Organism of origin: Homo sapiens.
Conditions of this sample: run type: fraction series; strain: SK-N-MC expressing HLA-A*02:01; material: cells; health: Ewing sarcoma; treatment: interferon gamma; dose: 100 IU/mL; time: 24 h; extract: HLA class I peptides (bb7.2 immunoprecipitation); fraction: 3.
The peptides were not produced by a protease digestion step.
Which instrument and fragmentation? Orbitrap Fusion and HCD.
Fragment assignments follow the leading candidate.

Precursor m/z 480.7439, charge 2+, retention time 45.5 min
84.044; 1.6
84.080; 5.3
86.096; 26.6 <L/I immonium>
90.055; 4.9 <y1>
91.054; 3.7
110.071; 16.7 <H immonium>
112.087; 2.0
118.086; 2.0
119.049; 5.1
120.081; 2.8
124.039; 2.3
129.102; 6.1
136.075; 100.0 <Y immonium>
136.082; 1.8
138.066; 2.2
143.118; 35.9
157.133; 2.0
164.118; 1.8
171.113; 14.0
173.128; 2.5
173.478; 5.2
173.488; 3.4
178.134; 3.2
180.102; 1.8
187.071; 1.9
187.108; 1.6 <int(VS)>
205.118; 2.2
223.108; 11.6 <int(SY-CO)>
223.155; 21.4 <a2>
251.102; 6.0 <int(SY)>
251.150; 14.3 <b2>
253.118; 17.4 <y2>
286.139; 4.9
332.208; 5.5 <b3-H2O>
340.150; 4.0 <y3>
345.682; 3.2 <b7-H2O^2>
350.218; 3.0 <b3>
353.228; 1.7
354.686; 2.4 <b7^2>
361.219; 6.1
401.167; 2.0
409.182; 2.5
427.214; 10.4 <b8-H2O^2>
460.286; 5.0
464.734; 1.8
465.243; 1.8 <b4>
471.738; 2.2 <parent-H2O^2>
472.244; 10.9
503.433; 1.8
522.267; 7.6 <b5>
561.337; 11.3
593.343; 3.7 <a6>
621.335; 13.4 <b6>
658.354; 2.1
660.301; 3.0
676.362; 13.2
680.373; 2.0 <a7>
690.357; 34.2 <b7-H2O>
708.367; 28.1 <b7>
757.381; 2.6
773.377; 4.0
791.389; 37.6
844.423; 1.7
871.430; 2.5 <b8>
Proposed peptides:
1. HIVDGVSYA: firm
Modified residues: none
Formula: C43H65N11O14
Precursor error: +2.1 ppm
Bond coverage: 7 of 8
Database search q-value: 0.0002
Source protein: Carbonic anhydrase 13 (CA13, Q8N1Q1)
Protein positions: 108-116
Taxon: Homo sapiens
Neutral mass: 959.473 Da